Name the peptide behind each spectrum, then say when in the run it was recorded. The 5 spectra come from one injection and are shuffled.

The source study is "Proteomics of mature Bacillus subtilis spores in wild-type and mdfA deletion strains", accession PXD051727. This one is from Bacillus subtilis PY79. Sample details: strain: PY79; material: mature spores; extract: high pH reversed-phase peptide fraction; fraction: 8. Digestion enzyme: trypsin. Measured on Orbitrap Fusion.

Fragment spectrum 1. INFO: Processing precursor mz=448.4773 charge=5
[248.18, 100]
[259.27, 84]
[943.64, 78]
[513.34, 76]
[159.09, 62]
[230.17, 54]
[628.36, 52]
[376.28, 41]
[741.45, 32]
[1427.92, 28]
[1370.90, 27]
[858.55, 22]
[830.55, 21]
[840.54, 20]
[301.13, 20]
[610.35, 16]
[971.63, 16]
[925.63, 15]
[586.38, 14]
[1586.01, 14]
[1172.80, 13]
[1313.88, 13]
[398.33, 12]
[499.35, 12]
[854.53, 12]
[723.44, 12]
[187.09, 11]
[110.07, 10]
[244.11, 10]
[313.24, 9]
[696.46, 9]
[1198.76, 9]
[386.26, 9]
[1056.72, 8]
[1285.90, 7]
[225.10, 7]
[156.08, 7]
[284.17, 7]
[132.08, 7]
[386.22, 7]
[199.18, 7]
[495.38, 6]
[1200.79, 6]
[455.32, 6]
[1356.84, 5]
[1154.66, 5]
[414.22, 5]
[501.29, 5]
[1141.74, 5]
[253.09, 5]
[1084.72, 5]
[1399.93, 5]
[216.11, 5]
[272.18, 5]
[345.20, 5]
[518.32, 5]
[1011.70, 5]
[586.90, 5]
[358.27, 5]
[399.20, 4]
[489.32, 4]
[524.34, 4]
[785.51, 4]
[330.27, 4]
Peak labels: 376.28 = y1 | 513.34 = y2 | 628.36 = y3 | 741.45 = y4 | 854.53 = y5 | 1154.66 = y8 | 386.26 = b3²⁺ | 858.55 = b4 | 971.63 = b5 | 1084.72 = b6 | 1141.74 = b7 | 1198.76 = b8 | 358.27 = y1-H2O | 610.35 = y3-H2O | 723.44 = y4-H2O | 840.54 = b4-H2O | 830.55 = a4 | 943.64 = a5 | 1056.72 = a6 | 301.13 = internal-GGW | 414.22 = internal-LGGW | 110.07 = Imm-H | 159.09 = Imm-W | 230.17 = whole tag
Call: [+229.1629]-K[+229.1629]PSSILGGWIIN[+0.9840]HK[+229.1629]
Confidence: 99%
Retention time: 62.9 min

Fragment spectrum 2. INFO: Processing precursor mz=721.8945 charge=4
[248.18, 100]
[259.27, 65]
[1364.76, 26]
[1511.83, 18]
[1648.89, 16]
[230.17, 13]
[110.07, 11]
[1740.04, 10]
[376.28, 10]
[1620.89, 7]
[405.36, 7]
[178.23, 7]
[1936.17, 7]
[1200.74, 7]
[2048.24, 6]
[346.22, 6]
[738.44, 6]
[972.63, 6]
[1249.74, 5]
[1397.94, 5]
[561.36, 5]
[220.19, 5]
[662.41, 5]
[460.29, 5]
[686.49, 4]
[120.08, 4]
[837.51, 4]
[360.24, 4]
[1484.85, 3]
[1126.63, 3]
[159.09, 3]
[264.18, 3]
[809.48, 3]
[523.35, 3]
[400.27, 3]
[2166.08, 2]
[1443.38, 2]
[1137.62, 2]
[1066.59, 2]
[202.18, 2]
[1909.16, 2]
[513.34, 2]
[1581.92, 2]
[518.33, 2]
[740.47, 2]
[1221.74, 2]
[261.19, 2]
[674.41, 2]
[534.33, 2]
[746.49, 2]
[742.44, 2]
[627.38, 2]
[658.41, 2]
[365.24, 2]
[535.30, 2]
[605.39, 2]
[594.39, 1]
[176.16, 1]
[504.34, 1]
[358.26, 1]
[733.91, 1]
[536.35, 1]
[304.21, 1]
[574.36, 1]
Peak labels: 376.28 = y1 | 504.34 = y2 | 561.36 = y3 | 662.41 = y4 | 809.48 = y5 | 1066.59 = y7 | 1137.62 = y8 | 1249.74 = b8 | 1364.76 = b9 | 1511.83 = b10 | 1648.89 = b11 | 1221.74 = a8 | 1620.89 = a11 | 110.07 = Imm-H | 120.08 = Imm-F | 230.17 = whole tag
Call: [+229.1629]-RIQFFLSQN[+0.9840]FHVAEQFTGQK[+229.1629]
Confidence: 95%
Retention time: 88.4 min

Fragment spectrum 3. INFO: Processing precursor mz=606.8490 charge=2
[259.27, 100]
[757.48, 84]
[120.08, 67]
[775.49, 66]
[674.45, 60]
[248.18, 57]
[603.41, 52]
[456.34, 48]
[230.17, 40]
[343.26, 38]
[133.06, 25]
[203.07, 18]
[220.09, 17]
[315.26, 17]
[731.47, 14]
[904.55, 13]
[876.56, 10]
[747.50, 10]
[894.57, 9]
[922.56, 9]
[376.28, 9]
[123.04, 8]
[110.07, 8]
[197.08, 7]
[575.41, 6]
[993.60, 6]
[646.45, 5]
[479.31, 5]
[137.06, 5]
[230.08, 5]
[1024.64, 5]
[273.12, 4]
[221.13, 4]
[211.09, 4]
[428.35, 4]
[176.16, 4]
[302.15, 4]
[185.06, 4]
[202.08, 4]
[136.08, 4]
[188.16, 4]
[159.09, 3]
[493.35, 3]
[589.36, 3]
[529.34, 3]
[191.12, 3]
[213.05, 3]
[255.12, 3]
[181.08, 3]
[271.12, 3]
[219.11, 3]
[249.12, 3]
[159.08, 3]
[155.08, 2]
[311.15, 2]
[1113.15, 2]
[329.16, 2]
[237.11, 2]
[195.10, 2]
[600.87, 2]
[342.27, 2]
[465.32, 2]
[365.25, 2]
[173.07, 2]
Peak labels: 133.06 = y1 | 220.09 = y2 | 343.26 = b1 | 456.34 = b2 | 603.41 = b3 | 674.45 = b4 | 775.49 = b5 | 922.56 = b6 | 993.60 = b7 | 202.08 = y2-H2O | 203.07 = y2-NH3 | 273.12 = y3-H2O | 757.48 = b5-H2O | 904.55 = b6-H2O | 315.26 = a1 | 428.35 = a2 | 575.41 = a3 | 646.45 = a4 | 747.50 = a5 | 894.57 = a6 | 159.08 = internal-AS | 191.12 = internal-FA-CO | 219.11 = internal-FA | 221.13 = internal-TF-CO | 249.12 = internal-TF | 120.08 = Imm-F | 230.17 = whole tag
Call: [+229.1629]-IIFATFASN
Confidence: 99%
Retention time: 90.5 min

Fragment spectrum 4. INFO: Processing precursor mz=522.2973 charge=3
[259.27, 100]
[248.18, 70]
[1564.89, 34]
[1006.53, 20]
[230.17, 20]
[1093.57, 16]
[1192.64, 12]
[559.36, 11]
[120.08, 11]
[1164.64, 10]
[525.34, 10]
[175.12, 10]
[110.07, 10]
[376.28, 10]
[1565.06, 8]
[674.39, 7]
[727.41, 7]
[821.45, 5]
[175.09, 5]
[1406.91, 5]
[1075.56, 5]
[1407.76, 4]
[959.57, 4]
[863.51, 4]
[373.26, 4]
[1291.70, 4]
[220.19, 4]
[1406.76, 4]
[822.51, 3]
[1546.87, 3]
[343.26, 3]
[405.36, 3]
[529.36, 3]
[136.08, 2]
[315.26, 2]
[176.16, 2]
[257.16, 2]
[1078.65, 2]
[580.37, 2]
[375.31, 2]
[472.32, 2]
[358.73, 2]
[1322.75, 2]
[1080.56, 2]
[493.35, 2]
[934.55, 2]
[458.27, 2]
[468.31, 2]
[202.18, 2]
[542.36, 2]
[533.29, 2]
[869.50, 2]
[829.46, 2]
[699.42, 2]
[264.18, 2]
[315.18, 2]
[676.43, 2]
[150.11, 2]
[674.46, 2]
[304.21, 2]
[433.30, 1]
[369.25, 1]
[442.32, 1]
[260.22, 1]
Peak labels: 175.12 = y1 | 373.26 = y3 | 472.32 = y4 | 559.36 = y5 | 674.39 = y6 | 821.45 = y7 | 1080.56 = y9 | 542.36 = b3 | 1006.53 = b6 | 1093.57 = b7 | 1192.64 = b8 | 1291.70 = b9 | 257.16 = y2-NH3 | 468.31 = b2-NH3 | 525.34 = b3-NH3 | 727.41 = b4-NH3 | 1075.56 = b7-H2O | 1164.64 = a8 | 1564.89 = parent | 120.08 = Imm-F | 230.17 = whole tag
Call: [+229.1629]-RVGW[+15.9949]FDSVVVR
Confidence: 90%
Retention time: 56.6 min

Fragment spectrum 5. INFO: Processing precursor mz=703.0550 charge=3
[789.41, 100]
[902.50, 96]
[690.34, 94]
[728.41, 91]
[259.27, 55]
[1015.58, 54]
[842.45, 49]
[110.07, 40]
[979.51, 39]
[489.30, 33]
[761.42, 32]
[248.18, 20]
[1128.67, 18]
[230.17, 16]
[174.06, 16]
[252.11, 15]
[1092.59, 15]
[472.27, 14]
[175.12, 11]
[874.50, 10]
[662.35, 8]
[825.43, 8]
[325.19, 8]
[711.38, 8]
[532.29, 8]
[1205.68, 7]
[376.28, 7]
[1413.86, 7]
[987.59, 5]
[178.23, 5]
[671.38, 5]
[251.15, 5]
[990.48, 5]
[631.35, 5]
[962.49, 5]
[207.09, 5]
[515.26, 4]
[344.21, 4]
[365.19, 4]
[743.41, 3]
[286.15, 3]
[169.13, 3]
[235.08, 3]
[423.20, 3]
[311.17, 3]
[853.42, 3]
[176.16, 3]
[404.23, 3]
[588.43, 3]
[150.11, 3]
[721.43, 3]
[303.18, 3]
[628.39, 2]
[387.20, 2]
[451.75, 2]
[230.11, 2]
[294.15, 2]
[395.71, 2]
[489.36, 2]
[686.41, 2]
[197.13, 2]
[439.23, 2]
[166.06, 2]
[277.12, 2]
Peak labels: 175.12 = y1 | 303.18 = y2 | 404.23 = y3 | 532.29 = y4 | 631.35 = y5 | 728.41 = y6 | 842.45 = y7 | 979.51 = y8 | 1092.59 = y9 | 1205.68 = y10 | 344.21 = b1 | 472.27 = b2 | 690.34 = b3 | 789.41 = b4 | 902.50 = b5 | 1015.58 = b6 | 1128.67 = b7 | 286.15 = y2-NH3 | 387.20 = y3-NH3 | 515.26 = y4-NH3 | 711.38 = y6-NH3 | 825.43 = y7-NH3 | 962.49 = y8-NH3 | 662.35 = a3 | 761.42 = a4 | 874.50 = a5 | 987.59 = a6 | 169.13 = internal-PV-CO | 197.13 = internal-PV | 230.11 = internal-QT | 251.15 = internal-IH | 252.11 = internal-HN | 311.17 = internal-NPV | 325.19 = internal-PVQ | 365.19 = internal-IHN | 439.23 = internal-NPVQ | 110.07 = Imm-H | 230.17 = whole tag
Call: [+229.1629]-NQW[+31.9898]VIIIHNPVQTQR
Confidence: 90%
Retention time: 61.0 min